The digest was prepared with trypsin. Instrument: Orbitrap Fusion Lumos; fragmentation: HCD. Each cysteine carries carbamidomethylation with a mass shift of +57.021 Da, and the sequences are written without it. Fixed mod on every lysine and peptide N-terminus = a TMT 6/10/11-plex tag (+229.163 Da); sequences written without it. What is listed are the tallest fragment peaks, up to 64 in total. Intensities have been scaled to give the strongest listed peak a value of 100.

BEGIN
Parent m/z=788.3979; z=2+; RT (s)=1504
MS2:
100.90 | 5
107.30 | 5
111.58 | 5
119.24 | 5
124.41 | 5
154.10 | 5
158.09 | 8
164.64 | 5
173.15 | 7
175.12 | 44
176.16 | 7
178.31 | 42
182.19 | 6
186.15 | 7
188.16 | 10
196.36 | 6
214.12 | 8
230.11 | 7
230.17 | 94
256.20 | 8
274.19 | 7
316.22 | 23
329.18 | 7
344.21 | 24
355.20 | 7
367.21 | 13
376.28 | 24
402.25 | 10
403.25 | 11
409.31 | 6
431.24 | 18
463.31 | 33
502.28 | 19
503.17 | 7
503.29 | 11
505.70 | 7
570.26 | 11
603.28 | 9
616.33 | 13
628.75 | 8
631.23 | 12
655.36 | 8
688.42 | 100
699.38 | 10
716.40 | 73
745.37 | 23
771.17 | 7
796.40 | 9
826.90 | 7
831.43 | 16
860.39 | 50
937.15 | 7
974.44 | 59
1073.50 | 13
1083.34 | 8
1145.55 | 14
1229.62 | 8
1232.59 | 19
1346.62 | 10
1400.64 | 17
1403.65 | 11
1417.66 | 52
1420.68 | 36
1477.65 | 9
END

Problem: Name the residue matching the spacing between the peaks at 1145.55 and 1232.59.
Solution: The observed gap, 87.04, agrees with the residue mass of serine (S), 87.03.

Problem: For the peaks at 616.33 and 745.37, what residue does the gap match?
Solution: Gap: 129.04 | Match: glutamate (E) | Residue mass: 129.04

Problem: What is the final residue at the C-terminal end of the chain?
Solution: R, that is, arginine.

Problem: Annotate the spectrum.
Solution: tag ion at 230.17, y6 at 716.40, b7 at 974.44, b6 at 860.39, y1 at 175.12, b1 at 344.21, a1 at 316.22, b5 at 745.37, y11 at 1232.59, b3 at 502.28, b2 at 431.24, y7 at 831.43, y10 at 1145.55, b8 at 1073.50, b4 at 616.33, a2 at 403.25, y4 at 503.29, y3 at 402.25, y6-NH3 at 699.38, y1-NH3 at 158.09, NV internal at 214.12, y2 at 274.19, VTQ internal at 329.18, TQ internal at 230.11

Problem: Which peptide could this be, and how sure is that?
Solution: {"NSANEDNVTQVR": 0.99}

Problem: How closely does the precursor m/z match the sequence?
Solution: Computed m/z 788.3999, giving -2.5 ppm error.

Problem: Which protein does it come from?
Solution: Catalase (Cat, P24270), residues 433 to 444.

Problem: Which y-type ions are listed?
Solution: y1, y2, y3, y4, y6, y7, y10 and y11.